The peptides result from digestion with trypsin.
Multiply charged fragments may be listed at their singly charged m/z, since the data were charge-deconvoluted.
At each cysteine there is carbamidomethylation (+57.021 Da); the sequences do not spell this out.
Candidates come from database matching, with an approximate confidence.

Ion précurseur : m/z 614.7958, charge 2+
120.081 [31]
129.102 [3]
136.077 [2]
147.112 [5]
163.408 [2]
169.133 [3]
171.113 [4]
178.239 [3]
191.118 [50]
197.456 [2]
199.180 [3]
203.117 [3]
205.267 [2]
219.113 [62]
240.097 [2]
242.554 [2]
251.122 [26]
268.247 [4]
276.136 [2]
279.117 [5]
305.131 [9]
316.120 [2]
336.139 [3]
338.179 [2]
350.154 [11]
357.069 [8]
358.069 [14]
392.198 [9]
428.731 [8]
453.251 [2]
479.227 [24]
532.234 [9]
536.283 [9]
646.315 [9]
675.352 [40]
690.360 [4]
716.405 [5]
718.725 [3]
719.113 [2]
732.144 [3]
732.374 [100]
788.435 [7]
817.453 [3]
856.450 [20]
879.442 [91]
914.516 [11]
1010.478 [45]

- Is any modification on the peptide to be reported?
  Negative.

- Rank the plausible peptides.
  1) AFMFGPVSNMK: very high

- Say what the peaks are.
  [(147.11, "y1"), (392.20, "y3"), (479.23, "y4"), (675.35, "y6"), (338.18, "y6++"), (732.37, "y7"), (879.44, "y8"), (1010.48, "y9"), (219.11, "b2"), (350.15, "b3"), (129.10, "y1-H2O"), (191.12, "a2"), (251.12, "FM-CO internal"), (279.12, "FM internal"), (336.14, "MFG internal"), (120.08, "immonium F")]

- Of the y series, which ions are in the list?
  y1, y3, y4, y6, y7, y8 and y9.

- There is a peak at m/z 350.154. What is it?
  Ion: b3. m/z: 350.154. Corresponds to the first 3 residues (AFM), charge 1+.

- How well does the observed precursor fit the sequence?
  Compared with the calculated m/z (614.7963), the error amounts to -0.8 ppm.

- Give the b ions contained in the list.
  b2 and b3.